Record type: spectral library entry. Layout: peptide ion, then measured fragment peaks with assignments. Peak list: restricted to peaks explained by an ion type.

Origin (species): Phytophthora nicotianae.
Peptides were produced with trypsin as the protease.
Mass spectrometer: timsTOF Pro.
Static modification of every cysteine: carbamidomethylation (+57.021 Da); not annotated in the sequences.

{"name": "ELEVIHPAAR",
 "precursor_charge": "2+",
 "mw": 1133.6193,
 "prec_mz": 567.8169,
 "peaks": [[215.141, 3, "a2"], [276.161, 2, "y5^2+"], [354.166, 6, "b3-18"], [372.183, 7, "b3"], [414.248, 16, "y4"], [446.757, 6, "y8^2+"], [453.236, 7, "b4-18"], [471.247, 8, "b4"], [503.304, 2, "y9^2+"], [551.306, 34, "y5"], [584.336, 3, "b5"], [664.394, 39, "y6"], [703.383, 1, "b6-18"], [721.403, 1, "b6"], [763.461, 21, "y7"], [892.506, 27, "y8"], [1134.629, 100, "prec"]]}
Estimated probability: 99%

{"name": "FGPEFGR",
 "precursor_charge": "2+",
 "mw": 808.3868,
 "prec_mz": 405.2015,
 "peaks": [[379.210, 28, "y3"], [490.247, 8, "y4-18"], [508.254, 49, "y4"], [588.272, 1, "y5-17"], [605.306, 69, "y5"], [645.303, 6, "y6-17"], [662.328, 100, "y6"]]}
Estimated probability: 99%

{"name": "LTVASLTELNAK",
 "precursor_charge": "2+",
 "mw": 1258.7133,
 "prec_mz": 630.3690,
 "peaks": [[296.201, 10, "b3-18"], [314.205, 2, "b3"], [332.191, 3, "y3"], [385.245, 7, "b4"], [394.737, 2, "y7^2+"], [445.279, 8, "y4"], [454.275, 7, "b5-18"], [465.259, 1, "y9-17^2+"], [472.280, 5, "b5"], [567.347, 5, "b6-18"], [574.321, 20, "y5"], [585.367, 4, "b6"], [621.858, 5, "prec-17^2+"], [668.402, 3, "b7-18"], [675.370, 63, "y6"], [788.455, 44, "y7"], [797.443, 2, "b8-18"], [857.475, 7, "y8-18"], [875.485, 100, "y8"], [946.523, 99, "y9"], [1027.588, 15, "y10-18"], [1045.593, 73, "y10"], [1128.639, 3, "y11-18"], [1146.643, 10, "y11"], [1259.725, 33, "prec"]]}
Estimated probability: 99%

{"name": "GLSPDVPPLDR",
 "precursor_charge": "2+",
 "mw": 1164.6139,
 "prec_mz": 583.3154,
 "peaks": [[258.146, 1, "b3"], [273.121, 1, "y2-17"], [312.156, 2, "internal-PDV"], [399.187, 1, "internal-SPDV"], [470.226, 3, "b5"], [489.261, 6, "y9-18^2+"], [500.287, 7, "y4"], [541.302, 5, "a6"], [545.795, 2, "y10-18^2+"], [551.285, 2, "b6-18"], [569.303, 6, "b6"], [579.320, 2, "y5-18"], [580.317, 3, "y5-17"], [597.338, 100, "y5"], [679.380, 2, "y6-17"], [696.407, 15, "y6"], [745.388, 3, "b8-18"], [811.431, 12, "y7"], [876.485, 1, "b9"], [908.485, 63, "y8"], [995.525, 32, "y9"]]}
Estimated probability: 99%

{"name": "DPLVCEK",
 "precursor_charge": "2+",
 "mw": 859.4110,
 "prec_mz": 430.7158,
 "peaks": [[258.144, 6, "y2-18"], [276.159, 2, "y2"], [326.175, 2, "b3"], [436.187, 27, "y3"], [535.257, 66, "y4"], [648.341, 100, "y5"], [728.376, 2, "y6-17"], [745.399, 33, "y6"]]}
Estimated probability: 99%

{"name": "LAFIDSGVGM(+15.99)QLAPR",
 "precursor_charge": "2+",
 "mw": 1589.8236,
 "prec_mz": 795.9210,
 "peaks": [[272.174, 8, "y2"], [332.201, 11, "b3"], [343.213, 9, "y3"], [445.275, 3, "b4"], [456.301, 3, "y4"], [560.312, 8, "b5"], [584.351, 6, "y5"], [629.337, 3, "b6-18"], [647.340, 4, "b6"], [686.353, 4, "b7-18"], [704.363, 9, "b7"], [731.388, 6, "y6"], [775.437, 3, "a8"], [788.410, 54, "y7"], [803.433, 12, "b8"], [860.457, 3, "b9"], [887.481, 9, "y8"], [944.499, 26, "y9"], [1031.530, 28, "y10"], [1135.552, 3, "b11"], [1146.559, 48, "y11"], [1230.613, 4, "b12-18"], [1248.639, 3, "b12"], [1259.640, 8, "y12"], [1260.643, 10, "y12 iso1"], [1319.664, 8, "b13"], [1388.707, 3, "y13-18"], [1406.715, 28, "y13"], [1590.827, 100, "prec"]]}
Estimated probability: 99%